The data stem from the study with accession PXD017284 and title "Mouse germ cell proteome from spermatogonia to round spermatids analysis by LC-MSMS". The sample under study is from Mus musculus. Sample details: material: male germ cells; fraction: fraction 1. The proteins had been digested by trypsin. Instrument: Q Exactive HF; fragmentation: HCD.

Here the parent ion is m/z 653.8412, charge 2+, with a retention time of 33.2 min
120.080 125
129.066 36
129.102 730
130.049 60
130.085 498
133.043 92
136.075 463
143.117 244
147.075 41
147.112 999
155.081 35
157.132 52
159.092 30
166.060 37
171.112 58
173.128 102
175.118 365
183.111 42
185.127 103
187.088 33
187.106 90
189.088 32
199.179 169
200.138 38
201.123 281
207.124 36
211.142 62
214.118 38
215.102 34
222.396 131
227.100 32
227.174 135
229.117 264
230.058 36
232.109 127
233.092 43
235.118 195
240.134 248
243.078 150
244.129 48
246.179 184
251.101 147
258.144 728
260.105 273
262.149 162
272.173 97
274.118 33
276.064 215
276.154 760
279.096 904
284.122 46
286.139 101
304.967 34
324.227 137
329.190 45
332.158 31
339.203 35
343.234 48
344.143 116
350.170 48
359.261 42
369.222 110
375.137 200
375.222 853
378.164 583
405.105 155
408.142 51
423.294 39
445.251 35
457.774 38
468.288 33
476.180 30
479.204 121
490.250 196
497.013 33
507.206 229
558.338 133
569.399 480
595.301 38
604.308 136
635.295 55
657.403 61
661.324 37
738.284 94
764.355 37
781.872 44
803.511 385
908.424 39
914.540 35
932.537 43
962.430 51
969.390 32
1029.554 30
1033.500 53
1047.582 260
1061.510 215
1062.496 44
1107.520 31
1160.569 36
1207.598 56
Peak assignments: 147.112 [y1]; 246.179 [y2]; 359.261 [y3]; 569.399 [y5]; 803.511 [y7]; 1047.582 [y9]; 1207.598 [y10]; 604.308 [y10^2]; 260.105 [b2]; 375.137 [b3]; 738.284 [b6]; 1061.510 [b9]; 1160.569 [b10]; 129.102 [y1-H2O]; 130.085 [y1-NH3]; 914.540 [y8-H2O]; 457.774 [y8-H2O^2]; 1029.554 [y9-H2O]; 595.301 [y10-H2O^2]; 232.109 [a2]; 324.227 [int PLL]; 405.105 [int C(cam)DE]; 423.294 [int PLLV]; 445.251 [int PHPL]; 558.338 [int PHPLL]; 657.403 [int PHPLLV]; 133.043 [C(cam) immonium]
Ranking: {"VC(cam)DEPHPLLVK": "99%"}
Theoretical neutral mass: 1305.6751 Da
Precursor mass error: -5.6 ppm
Share of listed intensity explained: 35%
Bonds covered: 8 of 10
Neutral mass: 1305.668 Da